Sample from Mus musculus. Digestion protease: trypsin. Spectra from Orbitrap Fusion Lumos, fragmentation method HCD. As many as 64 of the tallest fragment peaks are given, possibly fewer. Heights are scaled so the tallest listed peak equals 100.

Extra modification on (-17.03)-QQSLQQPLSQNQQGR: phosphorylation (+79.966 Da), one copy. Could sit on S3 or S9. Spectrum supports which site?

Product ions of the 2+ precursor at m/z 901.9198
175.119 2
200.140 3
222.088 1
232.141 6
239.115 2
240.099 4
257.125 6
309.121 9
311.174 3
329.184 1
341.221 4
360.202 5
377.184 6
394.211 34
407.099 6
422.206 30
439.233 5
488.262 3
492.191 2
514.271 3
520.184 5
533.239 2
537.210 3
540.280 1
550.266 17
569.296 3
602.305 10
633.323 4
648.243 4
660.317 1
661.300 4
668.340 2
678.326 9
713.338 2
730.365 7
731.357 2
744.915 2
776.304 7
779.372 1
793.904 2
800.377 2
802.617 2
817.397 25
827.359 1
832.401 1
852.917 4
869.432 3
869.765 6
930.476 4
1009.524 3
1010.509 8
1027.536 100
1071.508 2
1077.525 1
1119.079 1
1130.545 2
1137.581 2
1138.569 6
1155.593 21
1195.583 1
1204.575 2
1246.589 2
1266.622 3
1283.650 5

Modified at S3: (-17.03)-QQS(+79.97)LQQPLSQNQQGR. With the modification on S3 there is a fit to y7 at 817.397, y9 at 1027.536 and y10 at 1155.593; with it on S9 there is not.

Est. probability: 99%
Matched peaks: {"175.119": "y1", "222.088": "b2-H2O", "232.141": "y2", "240.099": "b2", "257.125": "QQ internal", "309.121": "b3-H3PO4", "311.174": "LSQ-H2O internal", "329.184": "LSQ internal", "360.202": "y3", "407.099": "b3", "422.206": "b4-H3PO4", "488.262": "y4", "492.191": "a4", "514.271": "y9 2+", "520.184": "b4", "537.210": "QS(+79.97)LQ internal", "540.280": "PLSQN internal", "550.266": "b5-H3PO4", "569.296": "y10-H2O 2+", "602.305": "y5", "633.323": "y11-H2O 2+", "648.243": "b5", "668.340": "PLSQNQ internal", "678.326": "b6-H3PO4", "713.338": "y6-NH3", "730.365": "y6", "776.304": "b6", "800.377": "y7-NH3", "817.397": "y7", "930.476": "y8", "1009.524": "y9-H2O", "1010.509": "y9-NH3", "1027.536": "y9", "1137.581": "y10-H2O", "1138.569": "y10-NH3", "1155.593": "y10", "1266.622": "y11-NH3", "1283.650": "y11"}